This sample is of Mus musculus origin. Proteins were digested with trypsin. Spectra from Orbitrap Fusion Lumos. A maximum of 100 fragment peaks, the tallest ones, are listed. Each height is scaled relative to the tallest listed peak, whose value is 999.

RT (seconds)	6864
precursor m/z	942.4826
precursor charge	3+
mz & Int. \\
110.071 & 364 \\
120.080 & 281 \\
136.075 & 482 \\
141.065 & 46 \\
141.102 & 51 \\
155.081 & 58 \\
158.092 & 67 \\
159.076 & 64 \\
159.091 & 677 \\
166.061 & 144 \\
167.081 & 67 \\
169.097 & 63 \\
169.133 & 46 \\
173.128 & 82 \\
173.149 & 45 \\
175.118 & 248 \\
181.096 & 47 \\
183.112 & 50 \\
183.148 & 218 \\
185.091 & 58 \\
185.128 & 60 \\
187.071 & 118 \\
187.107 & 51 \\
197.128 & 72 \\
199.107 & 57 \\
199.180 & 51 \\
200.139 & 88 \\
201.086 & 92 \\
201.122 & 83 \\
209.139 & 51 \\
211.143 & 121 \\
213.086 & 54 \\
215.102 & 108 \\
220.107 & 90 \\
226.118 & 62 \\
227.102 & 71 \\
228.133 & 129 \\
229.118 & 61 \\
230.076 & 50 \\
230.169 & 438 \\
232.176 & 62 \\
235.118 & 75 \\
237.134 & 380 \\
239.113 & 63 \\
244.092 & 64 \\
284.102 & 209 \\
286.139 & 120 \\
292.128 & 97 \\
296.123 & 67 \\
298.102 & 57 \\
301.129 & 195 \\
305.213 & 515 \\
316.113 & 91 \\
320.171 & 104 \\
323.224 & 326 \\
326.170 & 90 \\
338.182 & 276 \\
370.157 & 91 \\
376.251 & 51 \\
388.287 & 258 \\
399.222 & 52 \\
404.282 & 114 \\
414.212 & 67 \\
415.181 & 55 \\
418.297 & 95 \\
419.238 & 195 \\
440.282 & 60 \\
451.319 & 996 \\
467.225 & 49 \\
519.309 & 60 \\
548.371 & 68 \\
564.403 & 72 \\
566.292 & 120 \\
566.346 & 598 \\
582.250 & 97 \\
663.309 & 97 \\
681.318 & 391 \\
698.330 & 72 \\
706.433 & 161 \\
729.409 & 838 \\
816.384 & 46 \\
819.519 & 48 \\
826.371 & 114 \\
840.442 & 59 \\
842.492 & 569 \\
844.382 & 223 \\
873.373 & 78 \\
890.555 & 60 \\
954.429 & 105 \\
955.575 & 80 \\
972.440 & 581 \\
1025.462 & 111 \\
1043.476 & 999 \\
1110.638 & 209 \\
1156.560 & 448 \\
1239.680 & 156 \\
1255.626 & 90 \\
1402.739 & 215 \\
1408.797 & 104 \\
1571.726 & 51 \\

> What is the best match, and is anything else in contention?
1) VHTVEDYQAIVDAEWNILYDK(+304.21) (0.99)

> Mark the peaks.
Imm-H at 110.071 | Imm-Y at 136.075 | DA-CO internal at 159.076 | Imm-W at 159.091 | TV-CO internal at 173.128 | TV-H2O internal at 183.112 | AI internal at 185.128 | DA internal at 187.071 | VD-CO internal at 187.107 | NI-CO internal at 200.139 | AE internal at 201.086 | TV internal at 201.122 | a2 at 209.139 | VD internal at 215.102 | NI internal at 228.133 | VE internal at 229.118 | b2 at 237.134 | HT internal at 239.113 | VDA internal at 286.139 | YQ internal at 292.128 | DAE-H2O internal at 298.102 | WN internal at 301.129 | cleaved tag at 305.213 | DAE internal at 316.113 | b3-H2O at 320.171 | b3 at 338.182 | AIVD internal at 399.222 | WNI internal at 414.212 | VDAE internal at 415.181 | b4-H2O at 419.238 | y1 at 451.319 | HTVE internal at 467.225 | b5 at 566.292 | y2 at 566.346 | b6-H2O at 663.309 | b6 at 681.318 | y3 at 729.409 | a7 at 816.384 | b7-H2O at 826.371 | y4 at 842.492 | b7 at 844.382 | b8-H2O at 954.429 | y5 at 955.575 | b8 at 972.440 | b9-H2O at 1025.462 | b9 at 1043.476 | b10 at 1156.560 | b11 at 1255.626

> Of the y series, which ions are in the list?
y1, y2, y3, y4 and y5.

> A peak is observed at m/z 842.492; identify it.
Ion y4 is the peak at m/z 842.492: the last 4 residues (LYDK), charge 1+.